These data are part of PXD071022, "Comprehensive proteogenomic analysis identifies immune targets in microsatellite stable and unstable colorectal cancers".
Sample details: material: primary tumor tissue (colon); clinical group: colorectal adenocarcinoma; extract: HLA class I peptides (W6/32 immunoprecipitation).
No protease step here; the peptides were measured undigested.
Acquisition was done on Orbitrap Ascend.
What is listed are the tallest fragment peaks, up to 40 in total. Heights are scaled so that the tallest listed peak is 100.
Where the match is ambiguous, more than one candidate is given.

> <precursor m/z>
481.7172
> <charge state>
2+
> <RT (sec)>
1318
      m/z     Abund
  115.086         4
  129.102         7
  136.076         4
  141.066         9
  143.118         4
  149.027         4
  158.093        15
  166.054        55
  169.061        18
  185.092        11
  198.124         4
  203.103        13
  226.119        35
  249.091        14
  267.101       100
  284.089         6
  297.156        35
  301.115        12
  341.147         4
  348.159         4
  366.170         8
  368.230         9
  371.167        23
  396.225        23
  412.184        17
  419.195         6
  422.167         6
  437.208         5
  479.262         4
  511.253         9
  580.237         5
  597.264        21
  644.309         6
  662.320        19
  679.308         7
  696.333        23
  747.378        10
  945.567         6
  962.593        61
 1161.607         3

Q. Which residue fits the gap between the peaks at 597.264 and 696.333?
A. With a residue mass of 99.068, valine (V) matches the gap of 99.069.

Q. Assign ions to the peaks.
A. 166.05 y1 +M(ox), 267.10 y2 +T, 366.17 y3 +V, 437.21 y4 +A, 662.32 y6 +PQ, 301.12 b3 +NAD, 597.26 b6 +PQA, 696.33 b7 +V, 203.10 y2-CH4SO, 249.09 y2-H2O, 348.16 y3-H2O, 419.20 y4-H2O, 644.31 y6-H2O, 169.06 b2-NH3, 284.09 b3-NH3, 580.24 b6-NH3, 679.31 b7-NH3, 158.09 a2, 198.12 int(PQ-CO), 226.12 int(PQ), 297.16 int(PQA), 341.15 int(DPQ), 396.23 int(PQAV), 412.18 int(ADPQ)

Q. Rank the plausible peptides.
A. NADPQAVTM(ox) [0.99]

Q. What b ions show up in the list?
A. b3, b6 and b7.

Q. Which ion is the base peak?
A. Peak m/z 267.101 -> y2: the last 2 residues (TM), charge 1+.

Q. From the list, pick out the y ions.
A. y1, y2, y3, y4 and y6.